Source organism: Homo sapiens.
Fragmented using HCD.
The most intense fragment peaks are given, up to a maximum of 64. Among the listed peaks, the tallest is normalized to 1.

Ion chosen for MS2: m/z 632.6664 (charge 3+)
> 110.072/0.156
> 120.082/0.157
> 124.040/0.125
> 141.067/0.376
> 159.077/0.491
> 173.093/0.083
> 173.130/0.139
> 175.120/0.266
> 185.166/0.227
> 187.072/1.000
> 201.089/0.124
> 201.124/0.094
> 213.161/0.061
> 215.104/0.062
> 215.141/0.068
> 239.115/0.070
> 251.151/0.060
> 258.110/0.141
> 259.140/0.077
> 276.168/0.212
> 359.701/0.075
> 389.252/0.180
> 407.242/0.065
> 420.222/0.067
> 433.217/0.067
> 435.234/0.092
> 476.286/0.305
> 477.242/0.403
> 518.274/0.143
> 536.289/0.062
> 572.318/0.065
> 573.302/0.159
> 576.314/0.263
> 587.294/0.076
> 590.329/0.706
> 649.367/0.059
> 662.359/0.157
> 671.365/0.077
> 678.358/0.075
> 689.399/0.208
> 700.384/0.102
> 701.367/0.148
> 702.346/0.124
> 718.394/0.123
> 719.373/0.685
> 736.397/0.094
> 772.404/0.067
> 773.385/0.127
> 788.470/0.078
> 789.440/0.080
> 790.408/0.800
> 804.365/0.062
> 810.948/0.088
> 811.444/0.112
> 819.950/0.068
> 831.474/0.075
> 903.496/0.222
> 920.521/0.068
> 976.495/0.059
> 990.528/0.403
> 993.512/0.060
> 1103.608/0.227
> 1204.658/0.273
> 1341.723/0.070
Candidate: GEAPSLHTLSLAENSLTR
Probability correct: 99%
Modifications: none | Theoretical neutral mass: 1894.9749 Da | Precursor error: +1.3 ppm | Matched intensity: 71% | Bond coverage: 14 of 17 | Organism: Homo sapiens
Labelled peaks:
110.072  imm. H
159.077  a2
173.093  internal-EA-CO
173.130  internal-SL-CO
175.120  y1
187.072  b2
201.089  internal-EA
201.124  internal-SL
215.141  internal-TL
239.115  internal-HT
251.151  internal-LH
258.110  b3
259.140  y2-NH3
276.168  y2
389.252  y3
476.286  y4
536.289  internal-PSLHT
572.318  y5-H2O
573.302  y5-NH3
590.329  y5
649.367  internal-PSLHTL
662.359  y12-H2O²⁺
671.365  y12²⁺
701.367  y6-H2O
702.346  y6-NH3
719.373  y6
772.404  y7-H2O
773.385  y7-NH3
790.408  y7
810.948  y15-H2O²⁺
811.444  y15-H2O²⁺ M+1
819.950  y15²⁺
903.496  y8
990.528  y9
993.512  b10
1103.608  y10
1204.658  y11
1341.723  y12